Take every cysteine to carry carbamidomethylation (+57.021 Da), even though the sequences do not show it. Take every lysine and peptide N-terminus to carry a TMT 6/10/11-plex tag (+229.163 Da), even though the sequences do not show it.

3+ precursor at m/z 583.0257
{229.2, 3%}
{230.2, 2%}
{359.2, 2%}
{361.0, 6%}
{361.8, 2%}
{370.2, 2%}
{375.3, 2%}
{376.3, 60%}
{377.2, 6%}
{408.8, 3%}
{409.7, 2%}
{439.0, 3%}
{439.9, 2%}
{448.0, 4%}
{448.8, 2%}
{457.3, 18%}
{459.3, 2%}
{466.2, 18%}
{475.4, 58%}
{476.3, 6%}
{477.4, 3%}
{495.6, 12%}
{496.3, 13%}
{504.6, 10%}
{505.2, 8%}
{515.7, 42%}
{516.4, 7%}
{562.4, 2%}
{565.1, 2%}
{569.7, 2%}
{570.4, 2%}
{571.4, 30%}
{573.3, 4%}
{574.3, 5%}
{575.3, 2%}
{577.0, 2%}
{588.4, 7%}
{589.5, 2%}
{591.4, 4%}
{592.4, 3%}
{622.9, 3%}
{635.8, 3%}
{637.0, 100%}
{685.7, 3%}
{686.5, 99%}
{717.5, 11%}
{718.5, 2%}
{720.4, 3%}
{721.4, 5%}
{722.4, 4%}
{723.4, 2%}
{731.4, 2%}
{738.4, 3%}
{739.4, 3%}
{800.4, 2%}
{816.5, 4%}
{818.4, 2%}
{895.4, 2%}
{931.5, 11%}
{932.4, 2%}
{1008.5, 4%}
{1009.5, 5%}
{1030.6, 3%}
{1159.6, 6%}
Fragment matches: y_1 (376.3); y_2 (475.4); y_3 (588.4); y_4 (717.5); y_5 (816.5); y_5²⁺ (408.8); y_8²⁺ (573.3); b_5 (731.4); b_6 (818.4); b_7 (931.5); b_7²⁺ (466.2); b_8 (1030.6); b_8²⁺ (515.7); b_9 (1159.6); b_10²⁺ (637.0); b_11²⁺ (686.5); y_3-H2O (570.4); b_6-H2O (800.4); y_2-H2O or b_7-H2O²⁺ (457.3); b_9-H2O²⁺ or y_3-NH3 (571.4); y_1 isotope (377.2); y_2 isotope (476.3); y_3 isotope (589.5); y_4 isotope (718.5); b_7 isotope (932.4)
Plausible peptides:
1) LSATESIVEIVK, near certain, 99%
Theoretical neutral mass: 1746.0544 Da
Error: +0.5 ppm
Bond coverage: 8 of 11
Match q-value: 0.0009
Protein: Eukaryotic translation initiation factor 4 gamma 3 (EIF4G3, O43432)
Species: Homo sapiens

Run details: Sample from Homo sapiens. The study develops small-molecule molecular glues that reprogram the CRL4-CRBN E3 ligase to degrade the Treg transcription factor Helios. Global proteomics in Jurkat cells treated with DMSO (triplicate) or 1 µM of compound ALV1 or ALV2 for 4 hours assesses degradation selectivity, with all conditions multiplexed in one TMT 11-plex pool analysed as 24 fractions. Recorded for this sample: run type: fraction series; strain: Jurkat; material: cells; health: T-cell acute lymphoblastic leukemia cell line; time: 4 hours; tmt channels: vehicle (DMSO) x3, ALV1 1 µM, ALV2 1 µM; fraction: 5. Protease used: trypsin. Mass spectrometer Orbitrap Fusion Lumos, fragmentation CID. Expect fragment mass errors of up to 0.5 m/z.